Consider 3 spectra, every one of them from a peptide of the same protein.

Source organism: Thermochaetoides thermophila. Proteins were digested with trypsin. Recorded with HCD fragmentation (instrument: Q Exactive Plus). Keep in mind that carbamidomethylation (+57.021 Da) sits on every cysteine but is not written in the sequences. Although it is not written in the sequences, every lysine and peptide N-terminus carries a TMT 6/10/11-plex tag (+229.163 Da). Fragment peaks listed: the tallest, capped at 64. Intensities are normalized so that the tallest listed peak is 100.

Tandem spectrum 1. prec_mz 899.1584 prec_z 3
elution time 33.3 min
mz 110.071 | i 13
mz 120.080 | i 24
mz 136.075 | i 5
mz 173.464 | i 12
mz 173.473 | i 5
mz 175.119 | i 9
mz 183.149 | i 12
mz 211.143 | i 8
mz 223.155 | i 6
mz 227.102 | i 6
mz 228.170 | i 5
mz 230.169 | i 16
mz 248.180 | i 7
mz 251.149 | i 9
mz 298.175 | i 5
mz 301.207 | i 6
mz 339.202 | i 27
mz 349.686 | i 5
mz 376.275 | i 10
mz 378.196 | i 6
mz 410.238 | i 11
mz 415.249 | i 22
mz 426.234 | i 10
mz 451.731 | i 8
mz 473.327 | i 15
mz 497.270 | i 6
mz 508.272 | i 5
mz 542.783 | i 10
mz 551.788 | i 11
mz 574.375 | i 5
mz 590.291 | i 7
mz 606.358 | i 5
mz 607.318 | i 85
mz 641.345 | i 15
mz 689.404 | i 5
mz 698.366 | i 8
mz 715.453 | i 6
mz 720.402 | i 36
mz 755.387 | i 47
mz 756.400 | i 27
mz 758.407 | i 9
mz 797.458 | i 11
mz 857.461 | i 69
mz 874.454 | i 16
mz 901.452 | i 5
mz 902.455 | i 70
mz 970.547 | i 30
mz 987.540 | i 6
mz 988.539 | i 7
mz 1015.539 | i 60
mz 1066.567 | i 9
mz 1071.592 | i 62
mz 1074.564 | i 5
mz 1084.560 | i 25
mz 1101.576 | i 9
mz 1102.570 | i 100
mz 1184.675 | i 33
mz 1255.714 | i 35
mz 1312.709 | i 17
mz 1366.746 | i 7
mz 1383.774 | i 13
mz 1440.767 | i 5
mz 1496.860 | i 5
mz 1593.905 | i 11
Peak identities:
mz,ion
175.119,y1 +R
607.318,y5
720.402,y6 +L
857.461,y7 +H
970.547,y8 +L
1071.592,y9 +T
1184.675,y10 +L
1255.714,y11 +A
1383.774,y12 +Q
1496.860,y13 +L
1593.905,y14 +P
797.458,y14^2
301.207,b1 +A
415.249,b2 +N
641.345,b4 +PE
698.366,b5 +G
755.387,b6 +G
902.455,b7 +F
1015.539,b8 +I
1102.570,b9 +S
1312.709,b11 +PL
1440.767,b12 +Q
988.539,b17^2
590.291,y5-NH3
1366.746,y12-NH3
1084.560,b9-H2O
874.454,a7
987.540,a8
183.149,internal PL-CO
211.143,internal PL
223.155,internal LH-CO
227.102,internal PE
251.149,internal LH
298.175,internal ISP
339.202,internal PLQ
410.238,internal PLQA
426.234,internal SPLQ
110.071,immonium H
120.080,immonium F
136.075,immonium Y
230.169,tag ion
Candidates, best first:
1) ANPEGGFISPLQALTLHLPATYR 0.99

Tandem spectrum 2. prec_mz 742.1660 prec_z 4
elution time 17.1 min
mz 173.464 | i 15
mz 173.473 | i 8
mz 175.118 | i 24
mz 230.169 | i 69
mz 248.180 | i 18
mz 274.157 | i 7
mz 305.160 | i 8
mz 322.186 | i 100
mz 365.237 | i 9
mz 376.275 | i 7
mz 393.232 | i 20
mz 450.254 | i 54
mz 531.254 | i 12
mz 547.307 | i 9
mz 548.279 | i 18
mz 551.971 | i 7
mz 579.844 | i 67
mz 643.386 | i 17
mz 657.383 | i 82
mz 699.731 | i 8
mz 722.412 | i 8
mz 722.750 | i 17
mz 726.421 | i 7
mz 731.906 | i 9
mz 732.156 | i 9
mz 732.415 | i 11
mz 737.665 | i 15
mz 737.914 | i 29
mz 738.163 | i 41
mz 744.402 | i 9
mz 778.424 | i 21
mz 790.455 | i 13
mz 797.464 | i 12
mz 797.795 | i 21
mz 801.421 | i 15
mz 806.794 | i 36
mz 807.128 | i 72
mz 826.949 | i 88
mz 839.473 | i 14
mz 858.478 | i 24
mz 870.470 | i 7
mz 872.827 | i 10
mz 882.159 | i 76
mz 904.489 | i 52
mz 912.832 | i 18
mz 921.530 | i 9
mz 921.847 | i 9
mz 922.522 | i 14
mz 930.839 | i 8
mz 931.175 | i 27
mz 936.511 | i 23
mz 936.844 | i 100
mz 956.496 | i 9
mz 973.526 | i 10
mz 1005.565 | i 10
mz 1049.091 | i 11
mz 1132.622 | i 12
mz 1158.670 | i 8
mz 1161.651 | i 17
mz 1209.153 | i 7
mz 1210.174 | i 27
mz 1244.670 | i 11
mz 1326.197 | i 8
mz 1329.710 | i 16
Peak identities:
mz,ion
175.118,y1 +R
322.186,y2 +F
548.279,y4 +PE
744.402,y6 +PV
801.421,y7 +G
1158.670,y8 +K
579.844,y8^2
778.424,y12^2
826.949,y13^2 +P
1049.091,y15^2 +SK
699.731,y15^3
1161.651,y17^2 +PQ
1210.174,y18^2 +P
839.473,y19^3 +P
858.478,y20^3 +G
393.232,b1 +Y
450.254,b2 +G
547.307,b3 +P
956.496,b7
657.383,b8^2 +K
904.489,b13^2
722.412,b14^3 +K
806.794,b17^3 +GPV
882.159,b19^3 +PE
931.175,b20^3 +F
305.160,y2-NH3
531.254,y4-NH3
365.237,a1
737.665,parent-H2O^4
737.914,parent-NH3^4
230.169,tag ion
722.750,b14^3 M+1
738.163,parent-NH3^4 M+1
807.128,b17^3 M+1
Candidates, best first:
1) YGPPPQSKPPANDKGPVPEFR 0.99

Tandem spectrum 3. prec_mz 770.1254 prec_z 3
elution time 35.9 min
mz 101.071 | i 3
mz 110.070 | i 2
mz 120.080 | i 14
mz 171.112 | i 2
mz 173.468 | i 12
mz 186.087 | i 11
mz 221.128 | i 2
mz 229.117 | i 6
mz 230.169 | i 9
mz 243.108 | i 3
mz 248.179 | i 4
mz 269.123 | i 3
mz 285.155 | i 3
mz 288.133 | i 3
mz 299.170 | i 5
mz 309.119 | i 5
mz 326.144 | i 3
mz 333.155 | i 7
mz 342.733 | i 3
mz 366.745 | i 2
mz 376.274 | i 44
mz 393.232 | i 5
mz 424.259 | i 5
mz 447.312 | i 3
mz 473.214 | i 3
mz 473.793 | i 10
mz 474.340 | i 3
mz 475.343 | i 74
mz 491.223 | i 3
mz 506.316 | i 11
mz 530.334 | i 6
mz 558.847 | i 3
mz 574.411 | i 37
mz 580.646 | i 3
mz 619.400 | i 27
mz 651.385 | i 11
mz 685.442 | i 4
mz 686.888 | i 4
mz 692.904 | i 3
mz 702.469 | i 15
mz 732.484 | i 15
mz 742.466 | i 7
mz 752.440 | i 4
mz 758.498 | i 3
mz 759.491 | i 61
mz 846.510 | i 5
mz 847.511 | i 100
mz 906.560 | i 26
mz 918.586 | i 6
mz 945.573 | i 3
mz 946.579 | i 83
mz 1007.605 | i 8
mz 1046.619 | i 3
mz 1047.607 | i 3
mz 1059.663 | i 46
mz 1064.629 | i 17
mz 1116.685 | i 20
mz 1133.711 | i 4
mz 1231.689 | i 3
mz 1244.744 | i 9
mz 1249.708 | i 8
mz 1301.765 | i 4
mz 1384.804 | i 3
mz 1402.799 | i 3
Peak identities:
mz,ion
376.274,y1 +K
475.343,y2 +V
574.411,y3 +V
702.469,y4 +Q
759.491,y5 +G
906.560,y6 +F
1007.605,y7 +T
1064.629,y8 +G
1249.708,y10 +GQ
393.232,b1 +Y
506.316,b2 +L
619.400,b3 +I
732.484,b4 +L
847.511,b5 +D
946.579,b6 +V
1059.663,b7 +L
1116.685,b8 +G
1244.744,b9 +Q
1301.765,b10 +G
1402.799,b11 +T
685.442,y4-NH3
742.466,y5-NH3
1046.619,y8-H2O
1047.607,y8-NH3
1231.689,y10-H2O
1384.804,b11-H2O
918.586,a6
171.112,internal LG
186.087,internal GQ
229.117,internal LD
243.108,internal GQG
285.155,internal GQV
299.170,internal LGQ
333.155,internal FGQ
101.071,immonium Q
120.080,immonium F
230.169,tag ion
Candidates, best first:
1) YLILDVLGQGTFGQVVK 0.99

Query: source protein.
Serine-threonine protein kinase-like protein (CTHT_0071600, G0SFP5, Chaetomium thermophilum).

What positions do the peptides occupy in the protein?
YGPPPQSKPPANDKGPVPEFR (311-331), ANPEGGFISPLQALTLHLPATYR (352-374), YLILDVLGQGTFGQVVK (430-446).

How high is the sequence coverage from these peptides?
The sequence coverage is 61 of 1016 residues, equal to 6%.